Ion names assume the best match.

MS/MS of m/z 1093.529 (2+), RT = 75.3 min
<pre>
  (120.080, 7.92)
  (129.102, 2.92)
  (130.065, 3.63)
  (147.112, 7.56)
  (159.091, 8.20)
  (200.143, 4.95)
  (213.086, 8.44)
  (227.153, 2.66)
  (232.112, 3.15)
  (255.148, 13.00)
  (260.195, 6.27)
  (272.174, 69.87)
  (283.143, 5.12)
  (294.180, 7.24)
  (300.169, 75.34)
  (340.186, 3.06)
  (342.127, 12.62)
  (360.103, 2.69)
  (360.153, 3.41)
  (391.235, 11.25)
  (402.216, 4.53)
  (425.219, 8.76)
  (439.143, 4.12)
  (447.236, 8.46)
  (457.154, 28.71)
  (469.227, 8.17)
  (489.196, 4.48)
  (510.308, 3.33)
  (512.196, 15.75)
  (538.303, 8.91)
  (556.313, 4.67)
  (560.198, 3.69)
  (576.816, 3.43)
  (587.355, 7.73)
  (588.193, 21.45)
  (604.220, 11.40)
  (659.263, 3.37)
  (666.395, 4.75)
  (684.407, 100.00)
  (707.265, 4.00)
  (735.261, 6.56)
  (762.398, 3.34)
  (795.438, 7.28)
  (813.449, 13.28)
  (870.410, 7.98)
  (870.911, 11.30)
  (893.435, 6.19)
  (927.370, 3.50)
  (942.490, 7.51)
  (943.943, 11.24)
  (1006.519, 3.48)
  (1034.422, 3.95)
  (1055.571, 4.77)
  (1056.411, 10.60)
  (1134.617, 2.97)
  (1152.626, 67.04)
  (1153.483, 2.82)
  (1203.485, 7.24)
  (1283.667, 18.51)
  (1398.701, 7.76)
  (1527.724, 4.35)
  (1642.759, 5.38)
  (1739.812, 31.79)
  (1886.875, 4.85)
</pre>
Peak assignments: 120.080 imm. F | 129.102 y1-H2O | 147.112 y1 | 159.091 imm. W | 213.086 int. PD | 260.195 y2 | 272.174 a2 | 294.180 int. PPV | 300.169 b2 | 340.186 int. PLE | 342.127 int. PDE | 360.103 int. DED | 360.153 int. FPD | 391.235 y3 | 425.219 int. PPVM | 447.236 b3 | 457.154 int. PDED | 469.227 int. PLEE | 489.196 int. FPDE | 538.303 int. PPVMI | 576.816 y10++ | 587.355 y5 | 588.193 int. PDEDM | 684.407 y6 | 795.438 y7-H2O | 813.449 y7 | 870.410 y15++ | 870.911 y15++ isotope | 942.490 y8 | 943.943 y16++ | 1034.422 b8 | 1055.571 y9 | 1134.617 y10-H2O | 1152.626 y10 | 1283.667 y11 | 1398.701 y12 | 1527.724 y13 | 1642.759 y14 | 1739.812 y15 | 1886.875 y16
Putative IDs:
#1 WLFPDEDMPLEEPPVMIK (0.99)
Formula: C102H152N20O29S2
Backbone bonds with an ion: 15 of 17
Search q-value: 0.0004
Observed mass: 2185.043 Da
Order not fixed by the main ion series: W1-L2, P14-V15

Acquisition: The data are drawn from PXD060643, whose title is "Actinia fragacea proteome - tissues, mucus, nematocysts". Sample organism: Actinia fragacea. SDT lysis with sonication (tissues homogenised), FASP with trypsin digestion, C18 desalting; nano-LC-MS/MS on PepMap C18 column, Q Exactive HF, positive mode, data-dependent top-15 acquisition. Experimental condition: extract: SDT buffer protein extract, trypsin digest. Digested with trypsin. Spectra were acquired on Q Exactive HF.